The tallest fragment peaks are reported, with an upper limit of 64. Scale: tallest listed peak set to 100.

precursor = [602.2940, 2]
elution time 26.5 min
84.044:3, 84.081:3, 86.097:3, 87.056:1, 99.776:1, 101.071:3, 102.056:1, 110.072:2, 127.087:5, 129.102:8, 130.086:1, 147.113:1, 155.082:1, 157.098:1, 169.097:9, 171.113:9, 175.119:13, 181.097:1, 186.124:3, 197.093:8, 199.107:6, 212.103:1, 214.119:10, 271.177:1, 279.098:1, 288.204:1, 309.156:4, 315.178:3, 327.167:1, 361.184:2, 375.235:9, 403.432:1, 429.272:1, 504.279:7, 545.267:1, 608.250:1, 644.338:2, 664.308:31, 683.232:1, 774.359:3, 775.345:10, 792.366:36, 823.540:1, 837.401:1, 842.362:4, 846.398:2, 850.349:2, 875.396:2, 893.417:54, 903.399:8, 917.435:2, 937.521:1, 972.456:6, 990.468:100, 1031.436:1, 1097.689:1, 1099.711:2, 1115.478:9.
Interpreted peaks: 84.044: E-H2O immonium, 86.097: L/I immonium, 87.056: N immonium, 101.071: Q immonium, 102.056: E immonium, 171.113: int. PT-CO, 175.119: y1, 181.097: int. PT-H2O, 186.124: a2, 197.093: b2-NH3, 199.107: int. PT, 212.103: int. NP, 214.119: b2, 271.177: y2-NH3, 288.204: y2, 309.156: int. PTQ-H2O, 327.167: int. PTQ, 375.235: y3, 504.279: y4, 664.308: y5, 774.359: y6-H2O, 775.345: y6-NH3, 792.366: y6, 893.417: y7, 972.456: y8-H2O, 990.468: y8
Suggested sequence: VNPTQC[+57.0215]ESLR (0.99)
PTMs: carbamidomethylation on C6 | Molecular formula: C48H82N16O18S | Calculated mass: 1202.5714 Da | Precursor error: +1.7 ppm | Explained intensity: 80% | Cleavages seen: 8 of 9 | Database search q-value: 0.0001 | Protein match: Fumarate hydratase (Smp_158240, A0A3Q0KQY7) | Stretches of unproven order: V1-N2

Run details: Derived from Schistosoma mansoni. Recorded for this sample: material: esophageal fragment; time: adult, 45 days after mouse infection. The protease here was trypsin.